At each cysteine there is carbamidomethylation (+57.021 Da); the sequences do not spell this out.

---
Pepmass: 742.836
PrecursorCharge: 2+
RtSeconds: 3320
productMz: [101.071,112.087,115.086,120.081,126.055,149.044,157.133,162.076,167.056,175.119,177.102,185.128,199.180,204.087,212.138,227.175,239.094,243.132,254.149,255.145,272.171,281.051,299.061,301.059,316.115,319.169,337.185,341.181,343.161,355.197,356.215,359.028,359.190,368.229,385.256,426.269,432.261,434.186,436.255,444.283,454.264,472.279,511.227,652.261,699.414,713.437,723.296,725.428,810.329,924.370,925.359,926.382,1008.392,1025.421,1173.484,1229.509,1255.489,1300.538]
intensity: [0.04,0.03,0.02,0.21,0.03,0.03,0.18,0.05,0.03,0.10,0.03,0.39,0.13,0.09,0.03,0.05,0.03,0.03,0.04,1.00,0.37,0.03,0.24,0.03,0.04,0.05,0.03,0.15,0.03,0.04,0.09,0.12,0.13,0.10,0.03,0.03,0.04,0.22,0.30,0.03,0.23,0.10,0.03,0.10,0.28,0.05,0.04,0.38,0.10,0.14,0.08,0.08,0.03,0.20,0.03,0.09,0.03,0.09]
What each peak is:
185.128 b2
434.186 y4
120.081 imm(F)
1025.421 y10
157.133 a2
924.370 y9
810.329 y8
652.261 y6
1300.538 y13
1229.509 y12
723.296 y7
1008.392 y10-17
Possible peptides:
1. IAAGFTNSASMN[Deamidated]GDK (confidence 0.90)
Molecular formula: C61H97N17O24S | Monoisotopic mass: 1483.6613 Da | Intensity explained: 27% | Bond coverage: 8 of 14 | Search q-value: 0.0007 | Observed mass: 1483.657 Da | Order not shown by the fragments: I1-A2, G4-F5, S10-M11, N12-K15

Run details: Peptides were generated by digestion with trypsin. The instrument in this experiment was Q Exactive HF; ions were fragmented by HCD.